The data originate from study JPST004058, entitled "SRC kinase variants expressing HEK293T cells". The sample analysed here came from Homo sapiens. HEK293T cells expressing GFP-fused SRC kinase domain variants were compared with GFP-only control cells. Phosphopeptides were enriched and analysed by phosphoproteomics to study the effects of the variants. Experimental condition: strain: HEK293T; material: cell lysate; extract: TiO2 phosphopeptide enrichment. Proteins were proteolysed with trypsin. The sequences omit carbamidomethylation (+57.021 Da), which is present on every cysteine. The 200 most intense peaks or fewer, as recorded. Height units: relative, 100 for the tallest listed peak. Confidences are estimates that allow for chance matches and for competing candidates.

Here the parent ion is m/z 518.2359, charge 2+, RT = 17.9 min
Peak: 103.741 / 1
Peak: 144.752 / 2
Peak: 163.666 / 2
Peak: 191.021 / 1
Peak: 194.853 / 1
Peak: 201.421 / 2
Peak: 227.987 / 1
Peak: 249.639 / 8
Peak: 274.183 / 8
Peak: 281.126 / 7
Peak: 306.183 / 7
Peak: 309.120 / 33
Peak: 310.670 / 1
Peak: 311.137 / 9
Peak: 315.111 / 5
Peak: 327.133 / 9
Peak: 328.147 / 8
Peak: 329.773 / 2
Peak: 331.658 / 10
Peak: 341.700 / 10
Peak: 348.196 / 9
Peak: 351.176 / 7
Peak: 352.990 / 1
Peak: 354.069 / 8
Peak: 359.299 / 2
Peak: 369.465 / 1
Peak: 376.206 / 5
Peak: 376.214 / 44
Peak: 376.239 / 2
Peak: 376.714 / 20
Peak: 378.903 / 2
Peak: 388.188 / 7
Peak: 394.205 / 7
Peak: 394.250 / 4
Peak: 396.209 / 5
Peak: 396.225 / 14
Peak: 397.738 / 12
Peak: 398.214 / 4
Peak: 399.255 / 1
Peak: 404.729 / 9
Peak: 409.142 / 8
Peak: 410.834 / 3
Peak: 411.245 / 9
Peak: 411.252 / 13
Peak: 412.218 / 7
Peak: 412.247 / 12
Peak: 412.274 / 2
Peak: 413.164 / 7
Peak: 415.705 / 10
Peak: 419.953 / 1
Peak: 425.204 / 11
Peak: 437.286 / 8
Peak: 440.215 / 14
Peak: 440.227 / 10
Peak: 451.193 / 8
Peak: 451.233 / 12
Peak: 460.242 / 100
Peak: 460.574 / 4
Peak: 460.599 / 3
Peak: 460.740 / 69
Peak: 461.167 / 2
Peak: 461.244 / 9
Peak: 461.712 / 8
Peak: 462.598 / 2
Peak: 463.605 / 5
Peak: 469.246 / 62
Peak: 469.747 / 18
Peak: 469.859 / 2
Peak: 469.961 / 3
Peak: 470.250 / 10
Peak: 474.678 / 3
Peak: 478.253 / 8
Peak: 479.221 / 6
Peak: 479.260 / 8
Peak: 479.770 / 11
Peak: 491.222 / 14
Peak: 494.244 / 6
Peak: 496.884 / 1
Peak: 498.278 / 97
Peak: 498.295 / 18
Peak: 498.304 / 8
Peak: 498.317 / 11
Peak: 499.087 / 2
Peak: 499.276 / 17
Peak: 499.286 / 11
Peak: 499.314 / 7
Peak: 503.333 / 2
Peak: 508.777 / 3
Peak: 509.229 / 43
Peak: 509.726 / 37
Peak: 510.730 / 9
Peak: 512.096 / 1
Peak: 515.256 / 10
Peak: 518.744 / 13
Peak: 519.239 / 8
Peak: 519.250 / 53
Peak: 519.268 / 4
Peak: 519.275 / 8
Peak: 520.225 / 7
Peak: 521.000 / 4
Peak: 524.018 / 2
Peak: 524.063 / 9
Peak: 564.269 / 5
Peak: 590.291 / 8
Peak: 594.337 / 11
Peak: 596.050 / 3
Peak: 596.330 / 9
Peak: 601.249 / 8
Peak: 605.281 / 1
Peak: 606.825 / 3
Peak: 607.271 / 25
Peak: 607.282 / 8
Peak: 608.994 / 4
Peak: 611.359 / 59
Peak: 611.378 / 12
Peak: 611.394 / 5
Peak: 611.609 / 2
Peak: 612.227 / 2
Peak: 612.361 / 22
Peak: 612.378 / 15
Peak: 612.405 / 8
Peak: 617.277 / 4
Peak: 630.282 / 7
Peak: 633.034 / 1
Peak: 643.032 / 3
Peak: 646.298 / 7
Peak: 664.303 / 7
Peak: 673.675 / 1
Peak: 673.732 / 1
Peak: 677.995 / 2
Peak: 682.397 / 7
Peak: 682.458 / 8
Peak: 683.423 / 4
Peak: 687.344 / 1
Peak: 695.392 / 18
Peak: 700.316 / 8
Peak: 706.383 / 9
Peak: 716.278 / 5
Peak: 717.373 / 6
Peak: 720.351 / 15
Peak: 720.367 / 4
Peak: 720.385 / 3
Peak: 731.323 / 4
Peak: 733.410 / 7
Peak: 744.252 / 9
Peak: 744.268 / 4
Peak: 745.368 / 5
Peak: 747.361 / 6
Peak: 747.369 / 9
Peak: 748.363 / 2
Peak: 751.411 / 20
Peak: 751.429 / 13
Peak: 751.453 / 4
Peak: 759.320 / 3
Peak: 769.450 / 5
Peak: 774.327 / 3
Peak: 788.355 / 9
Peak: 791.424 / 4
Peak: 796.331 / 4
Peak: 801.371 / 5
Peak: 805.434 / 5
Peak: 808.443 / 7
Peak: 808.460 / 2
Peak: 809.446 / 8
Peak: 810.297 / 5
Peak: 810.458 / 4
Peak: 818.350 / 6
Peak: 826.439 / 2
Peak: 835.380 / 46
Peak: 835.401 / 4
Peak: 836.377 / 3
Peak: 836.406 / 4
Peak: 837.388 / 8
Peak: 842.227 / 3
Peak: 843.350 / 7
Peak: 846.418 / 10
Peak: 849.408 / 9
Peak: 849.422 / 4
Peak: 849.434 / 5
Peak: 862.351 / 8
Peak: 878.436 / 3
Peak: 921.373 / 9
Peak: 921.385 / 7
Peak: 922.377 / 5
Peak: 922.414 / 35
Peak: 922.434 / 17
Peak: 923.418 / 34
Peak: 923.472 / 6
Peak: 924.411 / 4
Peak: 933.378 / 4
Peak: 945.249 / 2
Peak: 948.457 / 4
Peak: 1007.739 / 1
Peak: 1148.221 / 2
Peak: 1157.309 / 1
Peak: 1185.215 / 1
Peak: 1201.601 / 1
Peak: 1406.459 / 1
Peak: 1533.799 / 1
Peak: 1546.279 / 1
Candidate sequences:
#1 EGS[Phospho]ALSHVR (very high)
Elemental formula: C39H67N14O17P
Calculated monoisotopic mass: 1034.4546 Da
Precursor error: +2.5 ppm
Matched intensity: 29%
Bonds covered: 6 of 8
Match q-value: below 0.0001
Source protein: Protein LSM12 (LSM12, Q3MHD2)
Residues: 155-163
Species: Homo sapiens
Precursor neutral mass: 1034.457 Da
Residues whose order the peaks leave open: E1-G2, V8-R9
Ions assigned: 274.183 is y(2), 411.245 is y(3), 498.278 is y(4), 249.639 is y(4)^2, 611.359 is y(5), 306.183 is y(5)^2, 682.397 is y(6), 341.700 is y(6)^2, 849.408 is y(7), 425.204 is y(7)^2, 354.069 is b(3), 594.337 is y(5)-NH3, 751.429 is y(7)-H3PO4, 376.214 is y(7)-H3PO4^2, 808.443 is y(8)-H3PO4, 404.729 is y(8)-H3PO4^2, 327.133 is b(4)-H3PO4, 440.215 is b(5)-H3PO4, 664.303 is b(7)-H3PO4, 744.268 is b(7)-H2O, 843.350 is b(8)-H2O, 469.246 is precursor-H3PO4^2, 509.229 is precursor-H2O^2, 376.714 is y(7)-H3PO4^2 iso1, 469.747 is precursor-H3PO4^2 iso1, 470.250 is precursor-H3PO4^2 iso2, 509.726 is precursor-H2O^2 iso1